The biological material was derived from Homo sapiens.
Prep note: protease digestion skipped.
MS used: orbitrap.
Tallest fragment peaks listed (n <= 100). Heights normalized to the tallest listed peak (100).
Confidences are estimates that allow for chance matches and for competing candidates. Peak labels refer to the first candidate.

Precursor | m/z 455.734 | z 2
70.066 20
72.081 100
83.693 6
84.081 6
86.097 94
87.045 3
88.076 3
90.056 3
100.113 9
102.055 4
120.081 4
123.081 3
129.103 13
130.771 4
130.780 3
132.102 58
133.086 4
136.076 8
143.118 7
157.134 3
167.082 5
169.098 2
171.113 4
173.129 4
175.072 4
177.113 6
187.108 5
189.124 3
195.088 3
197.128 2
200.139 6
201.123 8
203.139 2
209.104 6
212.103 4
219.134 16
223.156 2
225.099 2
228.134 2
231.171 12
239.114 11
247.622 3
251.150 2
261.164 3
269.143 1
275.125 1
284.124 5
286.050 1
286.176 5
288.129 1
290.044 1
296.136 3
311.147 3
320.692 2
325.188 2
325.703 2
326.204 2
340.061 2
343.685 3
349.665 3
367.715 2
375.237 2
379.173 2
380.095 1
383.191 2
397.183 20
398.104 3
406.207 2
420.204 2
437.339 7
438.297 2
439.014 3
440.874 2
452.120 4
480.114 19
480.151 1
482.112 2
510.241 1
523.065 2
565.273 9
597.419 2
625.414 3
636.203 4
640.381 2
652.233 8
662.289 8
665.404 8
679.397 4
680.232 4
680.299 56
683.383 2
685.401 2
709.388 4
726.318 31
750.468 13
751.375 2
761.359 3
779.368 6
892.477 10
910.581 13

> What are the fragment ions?
mz,ion
132.102,y1
231.171,y2
239.114,b2
296.136,b3
397.183,b4
247.622,b5(2+)
565.273,b6
680.299,b7
779.368,b8
379.173,b4-18
662.289,b7-18
761.359,b8-18
751.375,a8
169.098,int PA
195.088,int HG
284.124,int PAD
383.191,int PADV
70.066,Imm-P
72.081,Imm-V
86.097,Imm-L/I

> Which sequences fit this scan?
THGTPADVL
Confidence: confident, 99%

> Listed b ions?
b2, b3, b4, b5, b6, b7 and b8.

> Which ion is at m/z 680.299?
The peak at m/z 680.299 is assigned to b7, which represents the first 7 residues (THGTPAD), charge 1+.

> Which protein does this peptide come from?
Nuclear receptor corepressor 2 (NCOR2, Q9Y618), residues 1230 to 1238.

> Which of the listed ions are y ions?
y1 and y2.